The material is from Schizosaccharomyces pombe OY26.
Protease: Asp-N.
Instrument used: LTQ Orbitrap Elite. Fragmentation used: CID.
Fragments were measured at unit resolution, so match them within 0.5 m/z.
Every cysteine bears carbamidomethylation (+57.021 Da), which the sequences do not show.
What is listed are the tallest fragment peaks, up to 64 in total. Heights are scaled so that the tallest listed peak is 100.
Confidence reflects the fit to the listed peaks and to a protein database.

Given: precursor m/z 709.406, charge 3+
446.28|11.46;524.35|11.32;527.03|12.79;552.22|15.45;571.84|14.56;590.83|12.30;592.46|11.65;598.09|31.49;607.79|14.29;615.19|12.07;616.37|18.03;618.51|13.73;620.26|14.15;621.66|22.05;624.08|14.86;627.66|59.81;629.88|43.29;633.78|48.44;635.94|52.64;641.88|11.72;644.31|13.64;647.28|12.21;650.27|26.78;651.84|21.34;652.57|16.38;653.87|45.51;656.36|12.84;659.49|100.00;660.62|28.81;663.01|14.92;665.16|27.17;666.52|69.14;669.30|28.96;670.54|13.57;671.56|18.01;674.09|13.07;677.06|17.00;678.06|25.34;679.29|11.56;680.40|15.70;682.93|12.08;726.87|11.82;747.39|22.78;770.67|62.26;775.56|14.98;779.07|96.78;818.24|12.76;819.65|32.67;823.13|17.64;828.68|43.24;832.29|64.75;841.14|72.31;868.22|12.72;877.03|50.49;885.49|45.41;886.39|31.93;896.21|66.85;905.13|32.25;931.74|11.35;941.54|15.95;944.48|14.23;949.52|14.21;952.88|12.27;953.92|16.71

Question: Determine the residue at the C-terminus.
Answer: N (asparagine).

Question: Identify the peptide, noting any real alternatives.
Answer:
#1 EVKNVGKTLVNRTAGLKNAN	0.99

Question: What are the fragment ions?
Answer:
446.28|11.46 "y4";524.35|11.32 "?";527.03|12.79 "?";552.22|15.45 "?";571.84|14.56 "?";590.83|12.30 "?";592.46|11.65 "?";598.09|31.49 "?";607.79|14.29 "?";615.19|12.07 "?";616.37|18.03 "y6";618.51|13.73 "?";620.26|14.15 "?";621.66|22.05 "?";624.08|14.86 "?";627.66|59.81 "?";629.88|43.29 "?";633.78|48.44 "?";635.94|52.64 "y12²⁺";641.88|11.72 "?";644.31|13.64 "?";647.28|12.21 "?";650.27|26.78 "?";651.84|21.34 "?";652.57|16.38 "?";653.87|45.51 "?";656.36|12.84 "?";659.49|100.00 "?";660.62|28.81 "?";663.01|14.92 "?";665.16|27.17 "?";666.52|69.14 "y19³⁺";669.30|28.96 "?";670.54|13.57 "?";671.56|18.01 "?";674.09|13.07 "?";677.06|17.00 "?";678.06|25.34 "?";679.29|11.56 "?";680.40|15.70 "?";682.93|12.08 "?";726.87|11.82 "?";747.39|22.78 "?";770.67|62.26 "?";775.56|14.98 "?";779.07|96.78 "y15²⁺";818.24|12.76 "?";819.65|32.67 "?";823.13|17.64 "?";828.68|43.24 "y16²⁺";832.29|64.75 "?";841.14|72.31 "b16²⁺";868.22|12.72 "?";877.03|50.49 "?";885.49|45.41 "y17²⁺";886.39|31.93 "?";896.21|66.85 "?";905.13|32.25 "b17²⁺";931.74|11.35 "?";941.54|15.95 "?";944.48|14.23 "y9";949.52|14.21 "y18²⁺";952.88|12.27 "?";953.92|16.71 "?"

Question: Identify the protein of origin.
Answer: Small ribosomal subunit protein eS1B (rps102, O94438), residues 39 to 58 (other genes whose proteins hold it: 1).

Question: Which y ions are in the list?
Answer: y4, y6, y9, y12, y15, y16, y17, y18 and y19.

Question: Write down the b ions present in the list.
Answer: b16 and b17.

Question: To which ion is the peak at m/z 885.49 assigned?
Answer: The peak at m/z 885.49 belongs to y17²⁺, i.e. the last 17 residues (NVGKTLVNRTAGLKNAN), charge 2+.